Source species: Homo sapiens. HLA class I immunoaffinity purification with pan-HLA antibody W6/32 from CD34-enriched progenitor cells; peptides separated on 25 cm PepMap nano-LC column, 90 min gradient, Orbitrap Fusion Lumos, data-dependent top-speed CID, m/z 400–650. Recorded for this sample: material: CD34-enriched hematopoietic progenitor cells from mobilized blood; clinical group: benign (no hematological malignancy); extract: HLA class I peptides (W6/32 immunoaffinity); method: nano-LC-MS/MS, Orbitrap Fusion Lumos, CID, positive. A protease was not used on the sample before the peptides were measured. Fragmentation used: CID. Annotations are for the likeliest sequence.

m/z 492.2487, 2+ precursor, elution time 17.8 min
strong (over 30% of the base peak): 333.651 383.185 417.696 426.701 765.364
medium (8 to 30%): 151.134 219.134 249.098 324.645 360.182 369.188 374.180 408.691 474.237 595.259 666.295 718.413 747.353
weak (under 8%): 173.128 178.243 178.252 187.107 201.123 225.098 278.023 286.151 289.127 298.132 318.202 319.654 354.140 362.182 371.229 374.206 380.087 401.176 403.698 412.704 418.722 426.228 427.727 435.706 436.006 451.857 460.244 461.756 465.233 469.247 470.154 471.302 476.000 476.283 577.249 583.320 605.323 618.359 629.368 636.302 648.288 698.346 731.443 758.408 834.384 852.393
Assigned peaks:
* 219.134 = y2
* 318.202 = y3
* 583.320 = y6
* 698.346 = y7
* 427.727 = y8^2
* 286.151 = b2
* 401.176 = b3
* 595.259 = b5
* 298.132 = b5^2
* 666.295 = b6
* 333.651 = b6^2
* 765.364 = b7
* 383.185 = b7^2
* 852.393 = b8
* 426.701 = b8^2
* 201.123 = y2-H2O
* 371.229 = y4-H2O
* 418.722 = y8-H2O^2
* 577.249 = b5-H2O
* 289.127 = b5-H2O^2
* 648.288 = b6-H2O
* 324.645 = b6-H2O^2
* 747.353 = b7-H2O
* 374.180 = b7-H2O^2
* 834.384 = b8-H2O
* 417.696 = b8-H2O^2
* 187.107 = VS internal
Proposed sequence: ERDGHAVSI, firm
PTMs: none
Matched intensity: 69%
Measured neutral mass: 982.483 Da
Residues whose order the peaks leave open: G4-H5